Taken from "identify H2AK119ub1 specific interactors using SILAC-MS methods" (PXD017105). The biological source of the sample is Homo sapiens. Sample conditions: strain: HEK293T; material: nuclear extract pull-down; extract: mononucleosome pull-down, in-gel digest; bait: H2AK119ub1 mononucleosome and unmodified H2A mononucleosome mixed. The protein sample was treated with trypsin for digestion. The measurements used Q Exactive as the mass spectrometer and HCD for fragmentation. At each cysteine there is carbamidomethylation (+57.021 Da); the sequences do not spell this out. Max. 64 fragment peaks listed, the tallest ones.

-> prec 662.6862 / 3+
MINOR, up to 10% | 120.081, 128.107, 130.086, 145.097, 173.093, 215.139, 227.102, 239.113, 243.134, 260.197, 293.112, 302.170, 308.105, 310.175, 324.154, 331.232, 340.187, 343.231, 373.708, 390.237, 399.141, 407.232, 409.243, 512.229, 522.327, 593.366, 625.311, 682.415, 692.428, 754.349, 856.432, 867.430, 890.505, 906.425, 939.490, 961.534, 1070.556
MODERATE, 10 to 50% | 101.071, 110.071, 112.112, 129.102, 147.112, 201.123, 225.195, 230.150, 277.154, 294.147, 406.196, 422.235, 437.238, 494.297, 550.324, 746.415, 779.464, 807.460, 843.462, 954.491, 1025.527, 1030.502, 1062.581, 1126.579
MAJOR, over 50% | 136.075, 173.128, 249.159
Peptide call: LYELLTHCIPPEIIM(+15.99)K
Certainty: very high, 99%
PTMs: oxidation on M15
Chemical formula: C91H148N20O25S2
Calculated monoisotopic mass: 1985.0366 Da
Mass error: +0.1 ppm
Cleavages seen: 8 of 15
Protein: Replication factor C subunit 3 (RFC3, P40938)
Location: 278-293
Observed mass: 1985.037 Da
Matched peaks: y1 = 147.112, y2 = 294.147, y3 = 407.232, y6 = 746.415, y6²⁺ = 373.708, y7 = 843.462, y7²⁺ = 422.235, b2 = 277.154, b3 = 406.196, b8 = 1030.502, y1-H2O = 129.102, y1-NH3 = 130.086, y2-CH4SO = 230.150, y3-CH4SO = 343.231, y6-CH4SO = 682.415, y7-CH4SO = 779.464, y7-CH4SO²⁺ = 390.237, a2 = 249.159, PPE internal = 324.154, PEI internal = 340.187, THC internal = 399.141, IPPE internal = 437.238, LTHC internal = 512.229, PPEII internal = 550.324, immonium H = 110.071, immonium Y = 136.075